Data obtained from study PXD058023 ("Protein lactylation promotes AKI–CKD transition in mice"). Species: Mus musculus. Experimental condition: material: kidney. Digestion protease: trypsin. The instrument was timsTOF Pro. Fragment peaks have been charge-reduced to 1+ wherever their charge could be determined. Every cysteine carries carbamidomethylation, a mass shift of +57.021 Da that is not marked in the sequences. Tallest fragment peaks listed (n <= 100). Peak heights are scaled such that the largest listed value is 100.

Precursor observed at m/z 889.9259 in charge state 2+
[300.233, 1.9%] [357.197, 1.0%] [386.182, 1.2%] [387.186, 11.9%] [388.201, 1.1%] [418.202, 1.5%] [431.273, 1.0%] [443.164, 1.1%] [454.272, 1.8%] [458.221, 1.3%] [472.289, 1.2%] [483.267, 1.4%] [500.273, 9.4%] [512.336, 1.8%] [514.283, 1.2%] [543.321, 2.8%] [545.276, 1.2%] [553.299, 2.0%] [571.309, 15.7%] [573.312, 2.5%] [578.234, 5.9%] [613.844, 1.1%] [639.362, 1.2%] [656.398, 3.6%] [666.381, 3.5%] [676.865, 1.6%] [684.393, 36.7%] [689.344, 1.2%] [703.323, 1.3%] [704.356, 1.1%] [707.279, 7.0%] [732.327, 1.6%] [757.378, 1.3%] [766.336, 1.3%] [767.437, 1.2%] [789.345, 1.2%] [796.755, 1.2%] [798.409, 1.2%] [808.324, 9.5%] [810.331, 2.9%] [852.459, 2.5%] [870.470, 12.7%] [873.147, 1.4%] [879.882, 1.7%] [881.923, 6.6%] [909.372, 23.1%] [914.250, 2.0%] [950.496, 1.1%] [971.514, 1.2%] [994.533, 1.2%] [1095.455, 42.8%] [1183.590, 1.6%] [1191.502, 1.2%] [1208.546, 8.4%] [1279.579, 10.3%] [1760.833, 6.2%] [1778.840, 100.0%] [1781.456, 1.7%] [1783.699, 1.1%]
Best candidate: GDK[+86.0368]IAIWTTECENR
Estimated confidence: 85%
Alternative assignments: n/a
Monoisotopic mass: 1777.8305 Da
Precursor error: +3.8 ppm
Backbone bonds with an ion: 9 of 13
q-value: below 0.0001
Protein: Eukaryotic translation initiation factor 4E (Eif4e, P63073)
Measured neutral mass: 1777.837 Da
Residues the ladder does not order: G1-K3, E12-R14
Ion assignments: 1778.840 is p, 1095.455 is y8, 684.393 is b6, 909.372 is y7, 571.309 is b5, 870.470 is b7, 387.186 is b3, 1279.579 is y10, 808.324 is y6, 500.273 is b4, 1208.546 is y9, 707.279 is y5, 578.234 is y4, 656.398 is a6, 666.381 is b6-H2O, 852.459 is b7-H2O, 553.299 is b5-H2O, 1183.590 is b10-H2O, 418.202 is y3, 971.514 is b8, 1191.502 is y9-NH3, 514.283 is internal DK[+86.0368]IA